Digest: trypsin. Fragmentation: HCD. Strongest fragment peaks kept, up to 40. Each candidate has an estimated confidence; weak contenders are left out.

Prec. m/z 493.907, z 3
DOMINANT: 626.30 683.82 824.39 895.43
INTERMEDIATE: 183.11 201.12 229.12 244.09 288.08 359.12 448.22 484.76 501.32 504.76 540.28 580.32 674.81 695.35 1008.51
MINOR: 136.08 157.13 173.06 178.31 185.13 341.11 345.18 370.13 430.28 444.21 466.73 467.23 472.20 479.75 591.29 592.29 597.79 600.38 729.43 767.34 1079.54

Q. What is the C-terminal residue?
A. Residue: lysine (K).

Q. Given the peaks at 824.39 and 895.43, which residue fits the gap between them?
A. The step is 71.04; alanine (A) has residue mass 71.04 and matches it.

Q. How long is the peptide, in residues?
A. 13 residues in total.

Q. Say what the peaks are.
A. immonium Y (136.08), internal AL-CO (157.13), internal DG (173.06), internal AL (185.13), a2 (201.12), b2 (229.12), internal GDA (244.09), internal DGD (288.08), internal EDN-H2O (341.11), internal EDN (359.12), a5 (444.21), y7(2+) (448.22), b5 (472.20), y8(2+) (504.76), y9(2+) (540.28), y4 (580.32), y10(2+) (597.79), y11(2+) (626.30), y12-H2O(2+) (674.81), y12(2+) (683.82), y5 (695.35), y6 (824.39), y7 (895.43), y8 (1008.51), y9 (1079.54)

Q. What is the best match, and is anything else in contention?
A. LDGDALAEDNYRK
Estimated confidence: secure, 99%
Another precursor seems to contribute: QEEVAALAR/2 at m/z 493.77, with y4 (430.28), y5 (501.32), y6 (600.38), y7 (729.43)